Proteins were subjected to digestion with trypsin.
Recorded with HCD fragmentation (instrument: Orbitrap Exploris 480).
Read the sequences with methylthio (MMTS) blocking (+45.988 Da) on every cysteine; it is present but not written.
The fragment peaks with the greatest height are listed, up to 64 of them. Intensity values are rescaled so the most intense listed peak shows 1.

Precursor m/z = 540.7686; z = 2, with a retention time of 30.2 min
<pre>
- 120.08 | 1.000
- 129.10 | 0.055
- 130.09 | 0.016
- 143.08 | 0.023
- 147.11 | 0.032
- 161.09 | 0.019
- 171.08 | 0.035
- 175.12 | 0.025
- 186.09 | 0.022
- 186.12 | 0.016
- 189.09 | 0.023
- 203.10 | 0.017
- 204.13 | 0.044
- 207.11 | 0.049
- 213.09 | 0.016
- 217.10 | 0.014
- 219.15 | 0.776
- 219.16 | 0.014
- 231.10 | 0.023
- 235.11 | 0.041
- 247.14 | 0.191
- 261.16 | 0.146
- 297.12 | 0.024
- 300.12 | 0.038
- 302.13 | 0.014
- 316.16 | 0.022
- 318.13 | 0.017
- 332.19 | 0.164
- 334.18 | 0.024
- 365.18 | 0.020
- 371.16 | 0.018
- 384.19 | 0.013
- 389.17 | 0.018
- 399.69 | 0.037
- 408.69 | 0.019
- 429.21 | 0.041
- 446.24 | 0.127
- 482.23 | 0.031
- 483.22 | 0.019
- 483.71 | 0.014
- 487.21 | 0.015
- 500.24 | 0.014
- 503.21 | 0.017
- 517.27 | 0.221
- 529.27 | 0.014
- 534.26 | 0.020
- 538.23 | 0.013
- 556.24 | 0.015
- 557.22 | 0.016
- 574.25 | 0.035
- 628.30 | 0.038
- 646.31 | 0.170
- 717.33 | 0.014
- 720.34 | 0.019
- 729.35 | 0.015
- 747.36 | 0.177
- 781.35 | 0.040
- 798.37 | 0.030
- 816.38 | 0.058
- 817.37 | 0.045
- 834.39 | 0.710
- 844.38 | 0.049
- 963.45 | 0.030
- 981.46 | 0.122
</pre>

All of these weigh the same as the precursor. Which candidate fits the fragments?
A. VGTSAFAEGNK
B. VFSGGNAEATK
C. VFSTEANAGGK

Candidate C. b and y ions matched to peaks: 3 for A, 6 for B and 12 for C.

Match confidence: firm, 99%
What each peak is: Imm-F at 120.08; y1-H2O at 129.10; y1-NH3 at 130.09; y1 at 147.11; int(ST-CO) at 161.09; int(ST-H2O) at 171.08; int(AN) at 186.09; y2-H2O at 186.12; int(ST) at 189.09; int(TE-CO) at 203.10; y2 at 204.13; int(FS-CO) at 207.11; int(TE-H2O) at 213.09; int(FS-H2O) at 217.10; a2 at 219.15; int(TE) at 231.10; int(FS) at 235.11; b2 at 247.14; y3 at 261.16; int(STE-H2O) at 300.12; int(TEA) at 302.13; b3-H2O at 316.16; int(STE) at 318.13; y4 at 332.19; b3 at 334.18; y8-H2O^2+ at 365.18; int(STEA) at 389.17; y9-H2O^2+ at 408.69; y5-NH3 at 429.21; y5 at 446.24; y10-H2O^2+ at 482.23; y6-NH3 at 500.24; y6 at 517.27; y7-H2O at 628.30; y7 at 646.31; y8-H2O at 729.35; y8 at 747.36; y9-H2O at 816.38; y9-NH3 at 817.37; y9 at 834.39; y10-H2O at 963.45; y10 at 981.46